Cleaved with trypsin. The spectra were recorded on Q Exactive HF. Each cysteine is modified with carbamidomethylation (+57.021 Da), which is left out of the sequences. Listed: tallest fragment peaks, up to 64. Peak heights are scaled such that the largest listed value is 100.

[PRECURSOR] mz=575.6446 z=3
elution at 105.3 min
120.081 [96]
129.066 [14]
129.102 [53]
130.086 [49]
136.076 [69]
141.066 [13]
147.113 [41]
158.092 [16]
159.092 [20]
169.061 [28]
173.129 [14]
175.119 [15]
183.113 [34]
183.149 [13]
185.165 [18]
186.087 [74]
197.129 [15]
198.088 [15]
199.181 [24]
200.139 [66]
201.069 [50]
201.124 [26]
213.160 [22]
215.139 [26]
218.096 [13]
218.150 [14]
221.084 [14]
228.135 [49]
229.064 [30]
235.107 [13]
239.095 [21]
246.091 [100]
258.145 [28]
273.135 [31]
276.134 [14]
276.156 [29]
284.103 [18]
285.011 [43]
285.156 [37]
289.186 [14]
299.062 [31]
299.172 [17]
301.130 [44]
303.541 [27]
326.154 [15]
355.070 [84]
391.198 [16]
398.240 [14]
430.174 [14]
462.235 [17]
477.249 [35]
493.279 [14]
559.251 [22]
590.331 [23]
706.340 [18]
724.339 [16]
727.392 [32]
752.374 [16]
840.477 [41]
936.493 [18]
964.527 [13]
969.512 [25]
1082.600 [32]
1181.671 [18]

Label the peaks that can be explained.
147.113 (y_1), 218.150 (y_2), 289.186 (y_3), 477.249 (y_5), 590.331 (y_6), 727.392 (y_7), 840.477 (y_8), 969.512 (y_9), 1082.600 (y_10), 1181.671 (y_11), 246.091 (b_2), 129.102 (y_1-H2O), 130.086 (y_1-NH3), 200.139 (y_2-H2O), 201.124 (y_2-NH3), 229.064 (b_2-NH3), 218.096 (a_2), 285.156 (NIG internal), 299.172 (IGQ internal), 398.240 (IGQV internal), 493.279 (LELH internal)

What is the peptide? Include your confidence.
{"MNIGQVLELHLGMAAK": "99%"}

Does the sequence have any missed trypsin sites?
The peptide contains none.

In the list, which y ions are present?
y1, y2, y3, y5, y6, y7, y8, y9, y10 and y11.

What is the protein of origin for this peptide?
DNA-directed RNA polymerase subunit beta (rpoB, Q932F8), residues 966 to 981.

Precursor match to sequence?
Error in ppm: +0.4 (calculated m/z 575.6444).